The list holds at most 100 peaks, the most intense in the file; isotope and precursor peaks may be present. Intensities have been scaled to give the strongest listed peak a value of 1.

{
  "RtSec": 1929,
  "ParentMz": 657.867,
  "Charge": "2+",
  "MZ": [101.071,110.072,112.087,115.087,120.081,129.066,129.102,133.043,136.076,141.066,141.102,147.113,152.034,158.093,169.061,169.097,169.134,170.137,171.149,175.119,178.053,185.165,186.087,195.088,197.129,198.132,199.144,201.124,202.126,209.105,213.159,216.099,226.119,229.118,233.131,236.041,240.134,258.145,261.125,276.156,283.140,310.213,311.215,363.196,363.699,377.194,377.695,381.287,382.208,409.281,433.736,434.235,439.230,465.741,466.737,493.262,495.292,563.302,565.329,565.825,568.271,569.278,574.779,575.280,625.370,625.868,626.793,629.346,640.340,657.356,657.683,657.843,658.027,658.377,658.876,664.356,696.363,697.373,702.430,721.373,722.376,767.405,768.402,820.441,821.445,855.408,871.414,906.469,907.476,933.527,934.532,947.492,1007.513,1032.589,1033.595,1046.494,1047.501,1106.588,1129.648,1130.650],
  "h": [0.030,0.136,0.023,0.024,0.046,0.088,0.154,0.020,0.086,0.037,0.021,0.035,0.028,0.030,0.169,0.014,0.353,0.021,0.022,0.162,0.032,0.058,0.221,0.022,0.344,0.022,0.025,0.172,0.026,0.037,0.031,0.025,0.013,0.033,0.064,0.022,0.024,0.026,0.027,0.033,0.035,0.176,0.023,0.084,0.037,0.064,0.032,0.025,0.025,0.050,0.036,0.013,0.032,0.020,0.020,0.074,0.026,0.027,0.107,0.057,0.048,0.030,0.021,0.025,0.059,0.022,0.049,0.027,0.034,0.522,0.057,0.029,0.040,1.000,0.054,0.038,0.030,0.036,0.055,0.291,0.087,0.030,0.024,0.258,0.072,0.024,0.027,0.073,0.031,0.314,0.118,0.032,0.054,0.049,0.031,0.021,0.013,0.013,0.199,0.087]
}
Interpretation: GQPVLVGTTSVEK
Probability: 99%
Chemical formula: C57H99N15O20
Monoisotopic mass: 1313.7191 Da
Matched intensity: 36%
Bonds covered: 9 of 12
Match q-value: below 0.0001
Protein match: Protein translocase subunit SecA (secA, Q0RR55)
Location: 429-441
Protein's organism: Frankia alni
Order taken from the database: G1-Q2, T9-V11
Peak assignments: y1 = 147.113, y2 = 276.156, y5 = 563.302, y6 = 664.356, y7 = 721.373, y8 = 820.441, y9 = 933.527, y10 = 1032.589, y11 = 1129.648, y11(2+) = 565.329, b2 = 186.087, b3 = 283.140, b4 = 382.208, b5 = 495.292, y1-H2O = 129.102, y2-H2O = 258.145, b2-NH3 = 169.061, a2 = 158.093, int. PVL = 310.213, int. PVLV = 409.281, immonium Q = 101.071, int. PVL 13C = 311.215, y11(2+) 13C = 565.825, y7 13C = 722.376, y8 13C = 821.445, y9 13C = 934.532, y10 13C = 1033.595, y11 13C = 1130.650

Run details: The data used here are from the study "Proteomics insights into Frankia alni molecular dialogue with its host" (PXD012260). The sample was prepared from Frankia alni ACN14a. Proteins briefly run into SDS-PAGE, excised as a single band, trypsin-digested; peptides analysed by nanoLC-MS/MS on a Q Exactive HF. Sample details: strain: ACN14a. Proteins were proteolysed with trypsin.